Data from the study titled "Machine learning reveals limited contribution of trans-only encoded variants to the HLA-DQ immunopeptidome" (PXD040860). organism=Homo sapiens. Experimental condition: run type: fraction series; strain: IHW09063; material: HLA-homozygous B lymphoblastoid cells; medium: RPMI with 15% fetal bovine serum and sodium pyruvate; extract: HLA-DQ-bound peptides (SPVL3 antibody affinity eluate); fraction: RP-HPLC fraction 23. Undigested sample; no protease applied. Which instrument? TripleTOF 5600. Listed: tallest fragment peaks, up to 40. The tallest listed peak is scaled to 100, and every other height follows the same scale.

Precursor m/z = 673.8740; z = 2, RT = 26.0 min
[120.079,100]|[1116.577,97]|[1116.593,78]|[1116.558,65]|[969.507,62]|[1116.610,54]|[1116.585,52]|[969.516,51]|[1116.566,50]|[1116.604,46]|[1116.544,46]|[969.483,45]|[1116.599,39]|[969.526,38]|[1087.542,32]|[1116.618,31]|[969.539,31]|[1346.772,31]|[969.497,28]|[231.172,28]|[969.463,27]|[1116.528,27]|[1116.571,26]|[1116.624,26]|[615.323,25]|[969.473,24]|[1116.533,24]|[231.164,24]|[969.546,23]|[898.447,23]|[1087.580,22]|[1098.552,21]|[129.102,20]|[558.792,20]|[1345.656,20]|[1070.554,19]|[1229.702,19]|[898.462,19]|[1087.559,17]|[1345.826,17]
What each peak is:
y2	231.172
b10	898.462
b11	969.497
b12	1116.566
b12^2	558.792
b13^2	615.323
b12-H2O	1098.552
immonium F	120.079
Possible peptides:
1) GPLSAKGTADAFIV	0.90
Elemental formula: C61H99N15O19 | Calculated monoisotopic mass: 1345.7242 Da | Mass error: +6.9 ppm | Bond coverage: 4 of 13 | Organism: Homo sapiens